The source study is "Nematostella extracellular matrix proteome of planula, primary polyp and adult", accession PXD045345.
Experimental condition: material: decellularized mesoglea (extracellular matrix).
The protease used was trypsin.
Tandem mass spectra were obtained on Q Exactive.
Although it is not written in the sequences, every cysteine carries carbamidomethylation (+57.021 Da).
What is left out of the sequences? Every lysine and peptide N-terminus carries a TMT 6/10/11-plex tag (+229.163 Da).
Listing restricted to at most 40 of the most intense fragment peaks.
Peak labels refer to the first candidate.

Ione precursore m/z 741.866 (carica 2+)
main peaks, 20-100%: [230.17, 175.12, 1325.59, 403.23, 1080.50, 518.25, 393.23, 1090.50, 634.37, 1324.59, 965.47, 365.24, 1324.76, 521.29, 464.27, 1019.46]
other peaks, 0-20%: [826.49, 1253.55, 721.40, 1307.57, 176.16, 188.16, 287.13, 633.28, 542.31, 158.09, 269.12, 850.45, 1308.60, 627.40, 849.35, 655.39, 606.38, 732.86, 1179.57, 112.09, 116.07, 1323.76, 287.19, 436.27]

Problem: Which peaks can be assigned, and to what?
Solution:
y(1) +R 175.12
y(3) +VE 403.23
y(4) +D 518.25
y(5) +D 633.28
y(7) +SE 849.35
y(9) +GL 1019.46
y(10) +A 1090.50
b(1) +Y 393.23
b(2) +A 464.27
b(3) +G 521.29
b(4) +L 634.37
b(5) +S 721.40
b(6) +E 850.45
b(7) +D 965.47
b(8) +D 1080.50
b(9) +V 1179.57
b(10) +E 1308.60
y(1)-NH3 158.09
y(2)-NH3 287.13
a(1) 365.24
a(2) 436.27
a(4) 606.38
parent-H2O 2+ 732.86
imm(R-NH3) 112.09
tag ion 230.17

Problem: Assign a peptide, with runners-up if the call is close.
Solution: YAGLSEDDVER - 99%

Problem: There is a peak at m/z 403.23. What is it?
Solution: Ion: y(3). m/z: 403.23. Corresponds to the last 3 residues (VER), charge 1+.

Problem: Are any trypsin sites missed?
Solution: No site was missed.